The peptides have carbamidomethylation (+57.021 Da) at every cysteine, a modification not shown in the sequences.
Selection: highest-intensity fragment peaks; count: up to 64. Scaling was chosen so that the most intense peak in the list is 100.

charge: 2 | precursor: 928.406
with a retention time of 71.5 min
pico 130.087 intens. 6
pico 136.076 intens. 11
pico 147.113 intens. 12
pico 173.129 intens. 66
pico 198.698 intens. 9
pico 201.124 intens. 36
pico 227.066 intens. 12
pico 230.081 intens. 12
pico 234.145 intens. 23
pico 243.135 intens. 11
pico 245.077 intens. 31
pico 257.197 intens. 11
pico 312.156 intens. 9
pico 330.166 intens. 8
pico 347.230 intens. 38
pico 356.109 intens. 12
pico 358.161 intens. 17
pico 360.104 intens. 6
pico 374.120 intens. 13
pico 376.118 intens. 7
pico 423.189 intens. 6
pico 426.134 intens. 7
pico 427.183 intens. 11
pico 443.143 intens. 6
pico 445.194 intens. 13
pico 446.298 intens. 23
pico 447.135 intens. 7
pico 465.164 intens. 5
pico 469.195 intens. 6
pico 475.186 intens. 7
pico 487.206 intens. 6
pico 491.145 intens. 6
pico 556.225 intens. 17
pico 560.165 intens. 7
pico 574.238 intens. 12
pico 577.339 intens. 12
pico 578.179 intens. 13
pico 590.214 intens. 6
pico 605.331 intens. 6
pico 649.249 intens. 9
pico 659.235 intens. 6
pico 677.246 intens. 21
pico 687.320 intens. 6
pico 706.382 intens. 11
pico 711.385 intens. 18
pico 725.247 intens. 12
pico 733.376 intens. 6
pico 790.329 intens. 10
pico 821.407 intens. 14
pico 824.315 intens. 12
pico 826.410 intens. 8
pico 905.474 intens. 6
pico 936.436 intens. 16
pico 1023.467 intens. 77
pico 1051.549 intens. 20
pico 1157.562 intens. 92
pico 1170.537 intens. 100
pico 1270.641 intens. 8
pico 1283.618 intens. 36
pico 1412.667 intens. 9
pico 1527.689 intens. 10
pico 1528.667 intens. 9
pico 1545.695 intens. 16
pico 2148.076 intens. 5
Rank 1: YM(+15.99)DCLPAYDLEFFR
Estimated probability: 0.90
Modified residues: oxidation on M2
Calculated mass: 1854.7957 Da
Matched intensity: 18%
Cleavages seen: 6 of 13
Order not shown by the fragments: Y1-M2, P6-Y8, L10-R14
Annotated peaks: 136.076 = imm. Y, 426.134 = b3, 711.385 = y5, 826.410 = y6, 1157.562 = y9, 1270.641 = y10, 1412.667 = y11-H2O, 1527.689 = y12-H2O, 1528.667 = y12-NH3, 1545.695 = y12

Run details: Sample conditions: organism: Treponema phagedenis; material: cell pellet. The protein sample was treated with trypsin for digestion. Spectra from Q Exactive.